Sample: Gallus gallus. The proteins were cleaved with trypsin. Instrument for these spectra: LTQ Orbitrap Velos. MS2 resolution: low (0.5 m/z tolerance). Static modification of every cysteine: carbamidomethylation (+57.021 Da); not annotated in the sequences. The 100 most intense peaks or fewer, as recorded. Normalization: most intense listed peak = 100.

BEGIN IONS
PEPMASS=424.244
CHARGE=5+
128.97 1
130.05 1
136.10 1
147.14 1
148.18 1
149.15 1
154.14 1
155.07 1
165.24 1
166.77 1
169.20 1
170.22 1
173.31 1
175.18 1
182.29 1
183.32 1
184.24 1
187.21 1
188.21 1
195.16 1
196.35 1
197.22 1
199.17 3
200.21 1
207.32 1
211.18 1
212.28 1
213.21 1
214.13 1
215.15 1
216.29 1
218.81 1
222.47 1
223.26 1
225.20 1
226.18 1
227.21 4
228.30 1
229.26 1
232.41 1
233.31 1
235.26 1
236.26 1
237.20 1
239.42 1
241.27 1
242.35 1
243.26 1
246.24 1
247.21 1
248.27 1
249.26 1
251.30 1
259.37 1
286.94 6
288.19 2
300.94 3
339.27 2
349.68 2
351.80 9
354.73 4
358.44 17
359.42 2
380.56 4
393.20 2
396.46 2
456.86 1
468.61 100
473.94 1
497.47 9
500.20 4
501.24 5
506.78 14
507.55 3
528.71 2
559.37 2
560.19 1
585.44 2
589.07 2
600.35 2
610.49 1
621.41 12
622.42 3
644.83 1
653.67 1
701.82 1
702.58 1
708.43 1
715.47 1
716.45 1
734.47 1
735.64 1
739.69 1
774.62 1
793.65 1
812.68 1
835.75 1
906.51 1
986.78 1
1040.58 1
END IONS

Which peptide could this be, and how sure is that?
MRVNVDPEDLIPKLPKPR (0.99)

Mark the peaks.
y12^3+ (468.61); b6^2+ (358.44); y13^3+ (506.78); y4 (497.47); b4 (501.24); y9^3+ (354.73); b5^2+ (300.94); b5 (600.35); y10^2+ (589.07); b9^2+ (528.71); b2 (288.19)

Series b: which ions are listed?
b2, b4, b5, b6 and b9.

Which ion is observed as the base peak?
m/z 468.61: y12^3+, the last 12 residues (PEDLIPKLPKPR), charge 3+.

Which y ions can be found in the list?
y4, y9, y10, y12 and y13.

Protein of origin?
Ribosome biogenesis protein BOP1 (BOP1, A0A8V0XXH1), residues 459 to 476.